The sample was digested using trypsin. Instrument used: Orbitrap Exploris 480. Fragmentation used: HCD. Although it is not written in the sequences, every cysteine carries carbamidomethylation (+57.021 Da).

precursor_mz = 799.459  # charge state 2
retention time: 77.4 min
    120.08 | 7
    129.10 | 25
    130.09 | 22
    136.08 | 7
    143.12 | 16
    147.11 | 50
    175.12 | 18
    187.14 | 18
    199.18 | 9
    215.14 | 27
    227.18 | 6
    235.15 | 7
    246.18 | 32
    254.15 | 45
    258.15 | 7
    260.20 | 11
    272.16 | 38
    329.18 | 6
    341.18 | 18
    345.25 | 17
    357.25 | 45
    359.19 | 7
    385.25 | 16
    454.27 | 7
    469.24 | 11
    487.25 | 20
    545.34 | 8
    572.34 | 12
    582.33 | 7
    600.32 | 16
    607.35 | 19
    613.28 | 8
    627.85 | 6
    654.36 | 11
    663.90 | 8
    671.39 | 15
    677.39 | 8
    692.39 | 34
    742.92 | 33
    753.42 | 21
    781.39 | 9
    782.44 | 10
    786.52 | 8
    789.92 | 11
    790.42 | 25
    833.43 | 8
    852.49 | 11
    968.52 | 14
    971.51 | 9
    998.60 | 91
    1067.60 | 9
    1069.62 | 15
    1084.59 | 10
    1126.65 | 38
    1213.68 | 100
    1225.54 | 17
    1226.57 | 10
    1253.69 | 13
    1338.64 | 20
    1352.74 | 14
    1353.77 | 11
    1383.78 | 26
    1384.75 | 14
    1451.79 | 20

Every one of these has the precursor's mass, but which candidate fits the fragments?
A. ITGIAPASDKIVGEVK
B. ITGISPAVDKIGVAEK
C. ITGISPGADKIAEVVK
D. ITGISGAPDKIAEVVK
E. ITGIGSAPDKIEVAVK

Option D, ITGISGAPDKIAEVVK. A count of matched b and y ions gives 14 for A, 12 for B, 18 for C, 21 for D and 18 for E.

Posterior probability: 0.99
Explained peaks:
y1: 147.11
y2: 246.18
y3: 345.25
y5: 545.34
y7: 786.52
y9: 998.60
y10: 1069.62
y11: 1126.65
y12: 1213.68
y12(2+): 607.35
y13(2+): 663.90
y14: 1383.78
y14(2+): 692.39
y15(2+): 742.92
b2: 215.14
b3: 272.16
b4: 385.25
b7: 600.32
b13: 1253.69
b14: 1352.74
b15: 1451.79
y1-18: 129.10
y1-17: 130.09
b3-18: 254.15
b5-18: 454.27
b7-18: 582.33
a2: 187.14
a4: 357.25
a7: 572.34
internal-GIS: 258.15
internal-ISGA: 329.18
internal-PDK: 341.18
internal-TGIS: 359.19